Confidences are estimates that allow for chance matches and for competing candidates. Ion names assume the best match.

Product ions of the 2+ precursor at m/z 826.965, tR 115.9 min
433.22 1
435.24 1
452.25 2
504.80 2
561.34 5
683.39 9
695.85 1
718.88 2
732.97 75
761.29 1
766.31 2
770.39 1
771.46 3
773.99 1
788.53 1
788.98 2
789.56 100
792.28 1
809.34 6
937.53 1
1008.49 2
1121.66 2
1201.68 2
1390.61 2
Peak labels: 452.25 b1, 683.39 b10^2, 937.53 b6, 1121.66 b8, 1201.68 y12
Rank 1: (tmtpro)-FPVFAAALDEVLG (90%)
Mods: a TMTpro tag on the N-terminus
Elemental formula: C73[13C]7H122N14[15N]2O21
Calculated monoisotopic mass: 1651.9146 Da
Source protein: Malonyl CoA-acyl carrier protein transacylase (KY5_7337, A0A291QLM9)
Protein positions: 597-609
Protein's organism: Streptomyces formicae
Observed mass: 1651.915 Da
Cleavage: one end was not made by the enzyme
Stretches of unproven order: P2-A6, A7-L8, D9-E10, V11-G13

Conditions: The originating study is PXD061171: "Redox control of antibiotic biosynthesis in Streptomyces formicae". Organism(s): Streptomyces formicae. Experimental condition: material: whole-cell biomass; medium: SFM agar; time: 5 days growth. The protein sample was treated with trypsin for digestion. Acquired on Orbitrap Eclipse with CID. The fragment scans are low resolution (about ±0.5 m/z).